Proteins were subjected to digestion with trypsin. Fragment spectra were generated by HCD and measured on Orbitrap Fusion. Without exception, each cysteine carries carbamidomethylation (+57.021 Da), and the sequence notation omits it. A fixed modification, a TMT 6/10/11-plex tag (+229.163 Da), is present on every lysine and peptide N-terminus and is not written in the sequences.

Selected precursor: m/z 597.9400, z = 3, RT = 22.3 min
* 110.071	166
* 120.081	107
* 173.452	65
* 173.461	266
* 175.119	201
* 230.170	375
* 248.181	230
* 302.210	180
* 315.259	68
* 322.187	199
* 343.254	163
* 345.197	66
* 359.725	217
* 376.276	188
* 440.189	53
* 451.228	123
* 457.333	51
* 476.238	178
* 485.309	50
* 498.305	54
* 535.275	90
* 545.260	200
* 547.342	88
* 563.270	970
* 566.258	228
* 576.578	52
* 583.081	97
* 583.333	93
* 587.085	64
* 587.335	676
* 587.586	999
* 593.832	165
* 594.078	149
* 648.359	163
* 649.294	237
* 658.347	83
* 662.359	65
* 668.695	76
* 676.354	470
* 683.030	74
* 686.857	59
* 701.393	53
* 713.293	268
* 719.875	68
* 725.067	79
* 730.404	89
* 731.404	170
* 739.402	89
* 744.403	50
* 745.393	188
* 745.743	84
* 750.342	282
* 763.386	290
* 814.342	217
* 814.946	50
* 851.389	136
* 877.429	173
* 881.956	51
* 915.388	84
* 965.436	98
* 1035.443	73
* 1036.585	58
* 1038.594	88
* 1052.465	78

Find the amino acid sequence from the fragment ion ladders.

Taking the precursor at m/z 597.9400 with its charge of 3+, we get a neutral mass of 1790.798 Da.

y ions in order from the C-terminus, measured from water plus a proton (19.018):
y1 175.119: +156.101 = R
y2 322.187: +147.068 = F
y3 451.228: +129.041 = E
y4 566.258: +115.030 = D
y5 713.293: +147.035 = M(+15.99)
y6 814.342: +101.049 = T
y7 915.388: +101.046 = T
Last y ion to MH+: 876.42 = a gap of unknown composition

b ladder, starting at 1.007 for a proton, read from the N-terminus:
b1 345.197: +344.190 = D with the terminal +229.16
b2 476.238: +131.041 = M
b3 563.270: +87.032 = S
b4 676.354: +113.084 = L/I
b5 763.386: +87.032 = S
b6 877.429: +114.043 = N

The peptide assignment is DMSISNTTM(+15.99)DEFR, for which the calculated mass is 1790.802 Da. The mass differences alone cannot distinguish L from I.

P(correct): 99%
Marked peaks:
120.08,imm F
175.12,y1
230.17,intact tag
322.19,y2
345.20,b1
451.23,y3
476.24,b2
535.28,a3
545.26,b3-H2O
563.27,b3
566.26,y4
648.36,a4
649.29,y5-CH4SO
658.35,b4-H2O
676.35,b4
713.29,y5
750.34,y6-CH4SO
763.39,b5
814.34,y6
851.39,y7-CH4SO
877.43,b6
915.39,y7
965.44,y8-CH4SO
1052.47,y9-CH4SO